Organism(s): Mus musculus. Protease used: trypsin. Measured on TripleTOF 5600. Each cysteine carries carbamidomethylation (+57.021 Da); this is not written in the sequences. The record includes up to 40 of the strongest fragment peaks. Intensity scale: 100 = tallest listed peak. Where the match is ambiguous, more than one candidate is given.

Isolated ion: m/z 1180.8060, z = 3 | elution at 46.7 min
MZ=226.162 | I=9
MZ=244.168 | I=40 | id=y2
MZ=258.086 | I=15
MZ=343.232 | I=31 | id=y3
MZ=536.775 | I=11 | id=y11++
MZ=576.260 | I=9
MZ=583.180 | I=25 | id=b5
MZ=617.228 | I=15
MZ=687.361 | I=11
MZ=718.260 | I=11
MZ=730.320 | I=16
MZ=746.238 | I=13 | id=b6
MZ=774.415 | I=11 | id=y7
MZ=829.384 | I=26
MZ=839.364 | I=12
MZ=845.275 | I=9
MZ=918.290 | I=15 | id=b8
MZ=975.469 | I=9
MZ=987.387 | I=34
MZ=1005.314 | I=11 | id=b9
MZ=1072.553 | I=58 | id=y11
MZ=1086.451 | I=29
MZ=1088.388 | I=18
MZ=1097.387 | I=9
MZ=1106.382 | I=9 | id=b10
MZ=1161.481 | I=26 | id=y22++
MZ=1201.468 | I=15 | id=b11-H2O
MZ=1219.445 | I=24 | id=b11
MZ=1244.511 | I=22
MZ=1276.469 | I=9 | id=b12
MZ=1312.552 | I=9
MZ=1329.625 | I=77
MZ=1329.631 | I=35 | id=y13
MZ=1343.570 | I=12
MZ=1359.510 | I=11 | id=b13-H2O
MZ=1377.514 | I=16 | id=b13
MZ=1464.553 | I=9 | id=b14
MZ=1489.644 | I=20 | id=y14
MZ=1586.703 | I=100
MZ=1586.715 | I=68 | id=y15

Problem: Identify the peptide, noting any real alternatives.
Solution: CSDGYYGDSTLGTSSDCQPCPCPGGSSCAIVPK
ID confidence: 0.99